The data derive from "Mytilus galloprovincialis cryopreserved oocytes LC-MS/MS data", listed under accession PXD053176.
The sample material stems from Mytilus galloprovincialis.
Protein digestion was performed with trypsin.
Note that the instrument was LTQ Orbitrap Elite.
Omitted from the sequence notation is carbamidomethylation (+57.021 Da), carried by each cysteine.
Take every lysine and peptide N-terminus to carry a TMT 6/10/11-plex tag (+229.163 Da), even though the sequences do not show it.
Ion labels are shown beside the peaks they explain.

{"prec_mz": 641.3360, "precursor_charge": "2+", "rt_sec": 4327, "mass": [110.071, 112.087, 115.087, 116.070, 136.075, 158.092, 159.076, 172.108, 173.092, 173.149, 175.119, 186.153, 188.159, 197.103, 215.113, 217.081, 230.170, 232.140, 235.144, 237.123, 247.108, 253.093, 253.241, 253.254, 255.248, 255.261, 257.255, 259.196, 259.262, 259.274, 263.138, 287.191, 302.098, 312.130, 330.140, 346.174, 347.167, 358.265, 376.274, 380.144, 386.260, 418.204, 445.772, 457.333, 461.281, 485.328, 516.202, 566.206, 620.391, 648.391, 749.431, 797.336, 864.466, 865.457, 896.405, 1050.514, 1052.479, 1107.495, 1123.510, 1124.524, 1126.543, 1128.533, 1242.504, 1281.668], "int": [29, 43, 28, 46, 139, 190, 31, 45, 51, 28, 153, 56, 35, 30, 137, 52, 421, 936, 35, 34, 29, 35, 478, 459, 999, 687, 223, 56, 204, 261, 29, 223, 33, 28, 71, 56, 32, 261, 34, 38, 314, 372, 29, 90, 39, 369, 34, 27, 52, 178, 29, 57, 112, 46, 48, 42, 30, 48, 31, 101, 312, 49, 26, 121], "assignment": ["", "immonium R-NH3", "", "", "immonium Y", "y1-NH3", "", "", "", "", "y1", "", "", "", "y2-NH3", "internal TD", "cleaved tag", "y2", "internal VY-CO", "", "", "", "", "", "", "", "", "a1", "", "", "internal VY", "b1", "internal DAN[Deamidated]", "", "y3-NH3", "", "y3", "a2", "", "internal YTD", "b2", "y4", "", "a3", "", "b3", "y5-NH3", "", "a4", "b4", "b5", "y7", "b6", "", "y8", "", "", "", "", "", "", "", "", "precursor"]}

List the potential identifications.
GVVYTDAN[Deamidated]GR, 99%

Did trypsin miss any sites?
No.

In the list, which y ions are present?
y1, y2, y3, y4, y7 and y8.